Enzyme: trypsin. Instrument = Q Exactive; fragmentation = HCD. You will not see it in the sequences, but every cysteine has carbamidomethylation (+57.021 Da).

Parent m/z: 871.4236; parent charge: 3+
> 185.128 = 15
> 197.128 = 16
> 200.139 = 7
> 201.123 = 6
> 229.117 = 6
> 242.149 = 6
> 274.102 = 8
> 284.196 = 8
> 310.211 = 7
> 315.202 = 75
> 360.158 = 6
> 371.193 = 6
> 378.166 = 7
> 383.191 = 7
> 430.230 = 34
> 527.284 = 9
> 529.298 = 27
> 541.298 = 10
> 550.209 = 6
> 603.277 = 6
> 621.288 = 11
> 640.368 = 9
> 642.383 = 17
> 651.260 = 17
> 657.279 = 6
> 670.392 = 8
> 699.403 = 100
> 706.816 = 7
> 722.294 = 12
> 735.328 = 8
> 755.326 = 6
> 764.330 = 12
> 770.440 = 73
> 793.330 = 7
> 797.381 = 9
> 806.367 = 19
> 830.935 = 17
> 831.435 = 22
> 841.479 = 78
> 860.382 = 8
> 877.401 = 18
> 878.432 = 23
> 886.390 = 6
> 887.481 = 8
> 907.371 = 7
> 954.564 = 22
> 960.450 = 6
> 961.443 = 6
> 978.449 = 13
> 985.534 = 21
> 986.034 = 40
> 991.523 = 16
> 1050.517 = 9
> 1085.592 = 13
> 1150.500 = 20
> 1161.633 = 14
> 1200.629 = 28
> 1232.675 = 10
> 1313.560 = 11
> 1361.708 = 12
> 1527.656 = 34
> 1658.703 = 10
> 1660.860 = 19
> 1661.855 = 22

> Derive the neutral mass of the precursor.
Evaluating 3 × (m/z − 1.00728) gives 2611.249 Da.

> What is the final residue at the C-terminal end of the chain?
Lysine (K).

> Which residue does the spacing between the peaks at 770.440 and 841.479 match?
With a residue mass of 71.037, alanine (A) matches the gap of 71.039.

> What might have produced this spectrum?
AISEGYNAATGDYVDMLAAGIVDPAK
Conf.: 99%

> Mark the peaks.
* 315.202 = y3+
* 430.230 = y4+
* 529.298 = y5+
* 642.383 = y6+
* 699.403 = y7+
* 770.440 = y8+
* 841.479 = y9+
* 954.564 = y10+
* 1085.592 = y11+
* 1200.629 = y12+
* 185.128 = b2+
* 621.288 = b6+
* 735.328 = b7+
* 806.367 = b8+
* 877.401 = b9+
* 978.449 = b10+
* 1150.500 = b12+
* 1313.560 = b13+
* 1527.656 = b15+
* 1658.703 = b16+
* 200.139 = y2-H2O+
* 201.123 = y2-NH3+
* 383.191 = b4-H2O+
* 603.277 = b6-H2O+
* 860.382 = b9-NH3+
* 960.450 = b10-H2O+
* 242.149 = internal AGI
* 274.102 = internal SEG
* 360.158 = internal DML
* 378.166 = internal DYV